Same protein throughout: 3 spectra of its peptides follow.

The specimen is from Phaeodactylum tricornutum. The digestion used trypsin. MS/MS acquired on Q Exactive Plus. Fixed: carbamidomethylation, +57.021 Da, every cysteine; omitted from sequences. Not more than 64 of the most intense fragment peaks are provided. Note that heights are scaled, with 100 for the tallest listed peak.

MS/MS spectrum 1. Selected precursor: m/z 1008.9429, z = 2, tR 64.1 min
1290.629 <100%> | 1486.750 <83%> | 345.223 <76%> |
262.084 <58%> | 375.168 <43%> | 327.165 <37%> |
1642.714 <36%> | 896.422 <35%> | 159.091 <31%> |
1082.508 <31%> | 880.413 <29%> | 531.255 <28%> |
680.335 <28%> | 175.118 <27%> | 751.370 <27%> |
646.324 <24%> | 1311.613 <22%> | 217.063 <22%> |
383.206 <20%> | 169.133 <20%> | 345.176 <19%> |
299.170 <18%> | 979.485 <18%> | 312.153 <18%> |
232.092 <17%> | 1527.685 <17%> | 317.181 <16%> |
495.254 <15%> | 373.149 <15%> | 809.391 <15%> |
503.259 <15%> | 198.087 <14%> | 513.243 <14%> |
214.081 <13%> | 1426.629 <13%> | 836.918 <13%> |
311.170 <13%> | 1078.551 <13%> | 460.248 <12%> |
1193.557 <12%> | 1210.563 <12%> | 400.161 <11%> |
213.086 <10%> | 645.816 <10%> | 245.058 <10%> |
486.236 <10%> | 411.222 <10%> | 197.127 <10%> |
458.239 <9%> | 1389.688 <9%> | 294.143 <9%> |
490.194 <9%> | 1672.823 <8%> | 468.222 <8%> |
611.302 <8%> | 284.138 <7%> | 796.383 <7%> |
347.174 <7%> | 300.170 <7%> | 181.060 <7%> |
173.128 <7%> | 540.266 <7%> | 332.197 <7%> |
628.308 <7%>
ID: M(+15.99)NIDTDTQWSYWDGLR
Confidence: almost certain, 99%
Labelled peaks: 159.091 (imm. W), 175.118 (y1), 198.087 (b2-64), 245.058 (b2-17), 262.084 (b2), 311.170 (b3-64), 345.223 (y3), 347.174 (a3), 375.168 (b3), 460.248 (y4), 490.194 (b4), 628.308 (y5-18), 646.324 (y5), 809.391 (y6), 896.422 (y7), 1082.508 (y8), 1210.563 (y9), 1311.613 (y10), 1426.629 (y11), 1527.685 (y12), 1642.714 (y13)
Probably mixed in: SGSIWPVPDVVEAGQYGGAK [z=2] - 232.092 (b3), 345.176 (b4), 495.254 (y5), 531.255 (b5), 680.335 (y7), 751.370 (y8), 880.413 (y9), 979.485 (y10), 1078.551 (y11), 1290.629 (y13), 1389.688 (y14), 1486.750 (y15), 1672.823 (y16)

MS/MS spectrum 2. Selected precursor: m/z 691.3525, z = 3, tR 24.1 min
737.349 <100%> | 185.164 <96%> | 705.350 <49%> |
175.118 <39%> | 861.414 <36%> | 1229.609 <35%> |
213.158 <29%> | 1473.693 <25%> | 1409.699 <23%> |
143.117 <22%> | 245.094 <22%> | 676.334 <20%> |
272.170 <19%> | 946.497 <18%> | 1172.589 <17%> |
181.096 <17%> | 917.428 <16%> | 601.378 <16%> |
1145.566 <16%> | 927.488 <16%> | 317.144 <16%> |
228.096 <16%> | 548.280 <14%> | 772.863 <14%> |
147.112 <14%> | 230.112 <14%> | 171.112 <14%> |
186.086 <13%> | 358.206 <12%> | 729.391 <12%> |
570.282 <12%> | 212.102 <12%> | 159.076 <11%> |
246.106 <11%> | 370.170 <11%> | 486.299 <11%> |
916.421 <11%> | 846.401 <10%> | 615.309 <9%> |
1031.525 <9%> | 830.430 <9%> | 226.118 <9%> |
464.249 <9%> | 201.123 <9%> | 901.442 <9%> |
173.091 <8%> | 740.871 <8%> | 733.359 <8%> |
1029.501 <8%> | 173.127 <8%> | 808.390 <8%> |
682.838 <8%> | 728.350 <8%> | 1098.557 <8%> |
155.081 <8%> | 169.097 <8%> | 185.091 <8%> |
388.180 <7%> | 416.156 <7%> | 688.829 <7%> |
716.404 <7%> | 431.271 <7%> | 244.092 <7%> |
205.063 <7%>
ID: RDYLQGQIGNPTGADKPNK
Confidence: almost certain, 99%
Labelled peaks: 147.112 (y1), 358.206 (y3), 464.249 (y9^2), 486.299 (y4), 548.280 (b4), 676.334 (b5), 729.391 (y7), 733.359 (b6), 830.430 (y8), 861.414 (b7), 927.488 (y9), 1031.525 (b9), 1098.557 (y11), 1145.566 (b10)

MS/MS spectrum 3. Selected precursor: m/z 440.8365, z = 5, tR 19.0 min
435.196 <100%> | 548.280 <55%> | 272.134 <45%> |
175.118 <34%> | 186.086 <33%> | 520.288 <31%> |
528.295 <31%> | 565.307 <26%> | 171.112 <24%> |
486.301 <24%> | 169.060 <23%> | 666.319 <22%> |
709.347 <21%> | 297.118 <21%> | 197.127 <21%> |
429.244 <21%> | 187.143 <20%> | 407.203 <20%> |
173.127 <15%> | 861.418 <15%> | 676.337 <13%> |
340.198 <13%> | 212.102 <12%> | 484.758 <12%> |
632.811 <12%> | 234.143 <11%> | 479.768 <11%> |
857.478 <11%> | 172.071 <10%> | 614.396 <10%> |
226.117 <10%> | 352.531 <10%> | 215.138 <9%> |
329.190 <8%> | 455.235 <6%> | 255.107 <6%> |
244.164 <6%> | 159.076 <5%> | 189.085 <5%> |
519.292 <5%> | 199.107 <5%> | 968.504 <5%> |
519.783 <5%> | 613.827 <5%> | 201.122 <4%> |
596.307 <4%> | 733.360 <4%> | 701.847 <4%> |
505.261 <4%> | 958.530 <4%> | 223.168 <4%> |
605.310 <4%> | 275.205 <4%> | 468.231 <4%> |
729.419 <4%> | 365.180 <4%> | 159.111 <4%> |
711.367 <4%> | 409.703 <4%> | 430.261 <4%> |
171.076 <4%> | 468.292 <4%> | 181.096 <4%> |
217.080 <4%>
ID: RDYLQGQIGNPTGADKPNKK
Confidence: almost certain, 99%
Labelled peaks: 159.076 (internal TG), 171.112 (internal IG), 172.071 (internal GN), 181.096 (internal PT-18), 186.086 (internal QG), 199.107 (internal PT), 212.102 (internal NP), 255.107 (b2-17), 272.134 (b2), 275.205 (y2), 340.198 (internal KPN), 352.531 (y10^3), 407.203 (a3), 429.244 (y8^2), 435.196 (b3), 468.292 (y4-18), 479.768 (y9^2), 486.301 (y4), 519.292 (y10-18^2), 519.783 (y10-17^2), 520.288 (a4), 528.295 (y10^2), 548.280 (b4), 605.310 (y12-17^2), 613.827 (y12^2), 614.396 (y5), 676.337 (b5), 729.419 (y6), 733.360 (b6), 857.478 (y8), 861.418 (b7), 958.530 (y9)

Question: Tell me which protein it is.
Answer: fructose-bisphosphate aldolase (Fba3, B7G4R3).

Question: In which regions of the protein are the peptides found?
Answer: MNIDTDTQWSYWDGLR (284-299), RDYLQGQIGNPTGADKPNK (306-324), RDYLQGQIGNPTGADKPNKK (306-325).

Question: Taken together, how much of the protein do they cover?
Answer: 36 of 400 residues (9%).